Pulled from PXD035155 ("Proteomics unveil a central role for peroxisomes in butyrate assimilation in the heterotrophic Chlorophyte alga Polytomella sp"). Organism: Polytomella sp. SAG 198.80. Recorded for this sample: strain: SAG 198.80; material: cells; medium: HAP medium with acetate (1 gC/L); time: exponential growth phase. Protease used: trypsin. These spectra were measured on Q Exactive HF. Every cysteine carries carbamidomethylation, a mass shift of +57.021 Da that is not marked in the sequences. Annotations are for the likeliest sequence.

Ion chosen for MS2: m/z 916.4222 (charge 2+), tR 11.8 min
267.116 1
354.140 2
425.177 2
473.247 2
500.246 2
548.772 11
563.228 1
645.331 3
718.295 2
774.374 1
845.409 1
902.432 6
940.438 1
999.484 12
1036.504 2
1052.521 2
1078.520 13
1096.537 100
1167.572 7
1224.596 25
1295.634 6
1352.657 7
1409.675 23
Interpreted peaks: 267.116 = a2, 473.247 = y5, 500.246 = y11^2, 548.772 = y12^2, 645.331 = y7, 718.295 = b8-H2O, 774.374 = y8, 845.409 = y9, 902.432 = y10, 999.484 = y11, 1078.520 = y12-H2O, 1096.537 = y12, 1167.572 = y13, 1224.596 = y14, 1295.634 = y15, 1352.657 = y16, 1409.675 = y17
Call: MYQGGAGAPPGAETAGPGSR (near certain, 99%)
Calculated mass: 1830.8319 Da | Share of listed intensity explained: 96% | Backbone bonds with an ion: 12 of 19 | Residues the ladder does not order: M1-Q3, T14-A15, G16-R20